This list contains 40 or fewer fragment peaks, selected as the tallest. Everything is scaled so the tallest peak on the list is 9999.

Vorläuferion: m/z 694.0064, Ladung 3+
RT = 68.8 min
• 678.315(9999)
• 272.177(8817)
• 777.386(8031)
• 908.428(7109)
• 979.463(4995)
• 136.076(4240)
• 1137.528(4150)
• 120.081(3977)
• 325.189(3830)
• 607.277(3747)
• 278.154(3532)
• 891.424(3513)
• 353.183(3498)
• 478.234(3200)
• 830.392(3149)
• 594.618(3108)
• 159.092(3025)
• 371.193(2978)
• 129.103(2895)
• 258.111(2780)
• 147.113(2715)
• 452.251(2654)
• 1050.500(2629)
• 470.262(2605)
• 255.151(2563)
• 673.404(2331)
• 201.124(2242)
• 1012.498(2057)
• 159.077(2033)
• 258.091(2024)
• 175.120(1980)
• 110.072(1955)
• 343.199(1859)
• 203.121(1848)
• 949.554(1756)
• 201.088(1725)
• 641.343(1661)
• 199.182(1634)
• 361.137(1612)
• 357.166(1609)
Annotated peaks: 678.315: y6 | 777.386: y7 | 908.428: y8 | 979.463: y9 | 1137.528: y11 | 607.277: y5 | 278.154: y2 | 353.183: b4-H2O | 478.234: y4 | 830.392: b9 | 371.193: b4 | 129.103: y1-H2O | 258.111: b3 | 147.113: y1 | 452.251: b5-H2O | 1050.500: y10 | 470.262: b5 | 201.124: int IS | 1012.498: b11-H2O | 159.077: a2 | 343.199: a4 | 201.088: int AE | 361.137: int SASD
Leading candidate: EGAIVSASDISAAMVAEAEMK
Match confidence: 99%
Not ruled out: none
Theoretical neutral mass: 2078.9864 Da; Error: +5.3 ppm; Bonds covered: 14 of 20; Protein match: Magnesium protoporphyrin IX methyltransferase, chloroplastic (CHLM, Q9SW18); Position in protein: 165-185; Measured neutral mass: 2078.997 Da; Order not fixed by the main ion series: E1-A3, S6-D9, A18-E19

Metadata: The sample originates from Arabidopsis thaliana. Recorded for this sample: strain: Col-0; genotype: wild type; treatment: 15N metabolic labelling. Protease: trypsin. The peptide ions were fragmented by HCD; the mass spectrometer was Orbitrap Exploris 240.